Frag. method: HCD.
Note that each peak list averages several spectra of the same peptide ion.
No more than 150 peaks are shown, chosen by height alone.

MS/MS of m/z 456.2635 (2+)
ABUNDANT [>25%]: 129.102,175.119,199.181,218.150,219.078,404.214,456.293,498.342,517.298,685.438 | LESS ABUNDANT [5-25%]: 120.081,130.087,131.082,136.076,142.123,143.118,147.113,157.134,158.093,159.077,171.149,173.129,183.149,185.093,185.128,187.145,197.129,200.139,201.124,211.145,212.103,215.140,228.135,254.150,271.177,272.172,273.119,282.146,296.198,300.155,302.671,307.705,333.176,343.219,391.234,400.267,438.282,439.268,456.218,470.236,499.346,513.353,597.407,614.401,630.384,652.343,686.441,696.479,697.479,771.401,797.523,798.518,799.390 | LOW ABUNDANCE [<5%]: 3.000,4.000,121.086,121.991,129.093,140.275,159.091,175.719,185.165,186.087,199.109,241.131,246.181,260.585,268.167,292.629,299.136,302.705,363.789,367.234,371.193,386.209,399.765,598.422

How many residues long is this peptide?
Length: 9 residues.

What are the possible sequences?
Q(pyro)GILLADAK (confidence 0.99)

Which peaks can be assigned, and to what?
129.102 y1-H2O, 130.087 y1-NH3, 147.113 y1, 200.139 y2-H2O, 201.124 y2-NH3, 218.150 y2, 254.150 a3, 282.146 b3, 300.155 int(LAD), 333.176 y3, 371.193 int(LADA), 386.209 y4-H2O, 404.214 y4, 517.298 y5, 630.384 y6

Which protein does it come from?
Uncharacterized protein YfhG (yfhG, P0AD44), residues 107 to 115.

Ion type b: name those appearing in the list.
b3.